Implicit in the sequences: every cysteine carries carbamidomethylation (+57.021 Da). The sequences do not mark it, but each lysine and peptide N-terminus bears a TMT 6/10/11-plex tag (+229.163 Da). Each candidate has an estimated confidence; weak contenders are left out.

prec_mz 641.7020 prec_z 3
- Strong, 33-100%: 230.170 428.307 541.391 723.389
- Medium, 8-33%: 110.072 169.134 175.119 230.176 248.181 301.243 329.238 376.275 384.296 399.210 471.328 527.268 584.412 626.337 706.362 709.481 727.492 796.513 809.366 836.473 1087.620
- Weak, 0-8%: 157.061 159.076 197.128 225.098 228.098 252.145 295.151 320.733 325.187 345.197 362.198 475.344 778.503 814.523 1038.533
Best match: VVLVSSASDIPVQSHR
Est. probability: 0.99
Elemental formula: C81[13C]4H144N23[15N]O26
Theoretical neutral mass: 1922.0788 Da
Mass error: +2.8 ppm
Share of listed intensity explained: 80%
Bonds covered: 12 of 15
From protein: Utrophin (UTRN, P46939)
Protein positions: 2206-2221
Taxon: Homo sapiens
Peak assignments: y1+ +R = 175.12; y3+ +SH = 399.21; y4+ +Q = 527.27; y5+ +V = 626.34; y6+ +P = 723.39; y6++ = 362.20; y7+ +I = 836.47; y9+ +SD = 1038.53; b1+ +V = 329.24; b2+ +V = 428.31; b3+ +L = 541.39; b5+ +VS = 727.49; b6+ +S = 814.52; b9+ +ASD = 1087.62; y2-NH3+ = 295.15; y6-NH3+ = 706.36; b5-H2O+ = 709.48; b6-H2O+ = 796.51; a1+ = 301.24; int. SA = 159.08; int. PV-CO = 169.13; int. PV = 197.13; int. SH = 225.10; int. PVQ = 325.19; imm. H = 110.07; tag ion = 230.17

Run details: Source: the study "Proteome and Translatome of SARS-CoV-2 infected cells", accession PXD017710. Sample: Homo sapiens. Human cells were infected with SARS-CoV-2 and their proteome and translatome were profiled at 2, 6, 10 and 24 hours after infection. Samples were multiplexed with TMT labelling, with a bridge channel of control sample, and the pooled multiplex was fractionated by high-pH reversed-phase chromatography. The sample: run type: fraction series; material: cells; fraction: 6. Cleaved with trypsin. Setup: Q Exactive HF, HCD.